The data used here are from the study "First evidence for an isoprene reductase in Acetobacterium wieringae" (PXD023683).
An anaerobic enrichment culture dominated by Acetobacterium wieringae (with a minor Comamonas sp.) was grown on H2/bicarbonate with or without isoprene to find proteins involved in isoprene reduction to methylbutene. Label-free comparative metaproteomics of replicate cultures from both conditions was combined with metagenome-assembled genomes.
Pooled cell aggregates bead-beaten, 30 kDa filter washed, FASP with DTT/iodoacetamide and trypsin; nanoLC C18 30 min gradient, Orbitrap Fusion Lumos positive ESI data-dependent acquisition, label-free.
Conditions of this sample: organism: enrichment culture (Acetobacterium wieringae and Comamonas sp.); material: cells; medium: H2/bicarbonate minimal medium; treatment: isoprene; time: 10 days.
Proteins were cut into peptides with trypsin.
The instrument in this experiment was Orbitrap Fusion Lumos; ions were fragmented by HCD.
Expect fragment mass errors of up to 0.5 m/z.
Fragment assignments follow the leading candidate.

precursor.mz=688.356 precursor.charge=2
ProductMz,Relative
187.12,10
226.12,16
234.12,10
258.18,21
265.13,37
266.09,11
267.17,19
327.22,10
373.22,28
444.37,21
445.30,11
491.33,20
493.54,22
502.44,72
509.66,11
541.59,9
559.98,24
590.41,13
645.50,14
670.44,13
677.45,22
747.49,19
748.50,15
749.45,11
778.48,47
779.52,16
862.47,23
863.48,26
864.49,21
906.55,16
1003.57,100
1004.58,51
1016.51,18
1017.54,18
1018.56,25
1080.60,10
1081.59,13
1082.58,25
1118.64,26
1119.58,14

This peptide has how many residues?
Peptide length = 14 residues.

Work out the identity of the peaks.
234.12 [y2]; 258.18 [b3]; 373.22 [b4]; 491.33 [y5]; 502.44 [y10^2]; 559.98 [y11^2]; 590.41 [y6]; 677.45 [y7]; 778.48 [y8]; 779.52 [y8 13C]; 906.55 [y9]; 1003.57 [y10]; 1004.58 [y10 13C]; 1118.64 [y11]; 1119.58 [y11 13C]

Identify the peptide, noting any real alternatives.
{"SGIDPQTSVSGLSK": 0.99}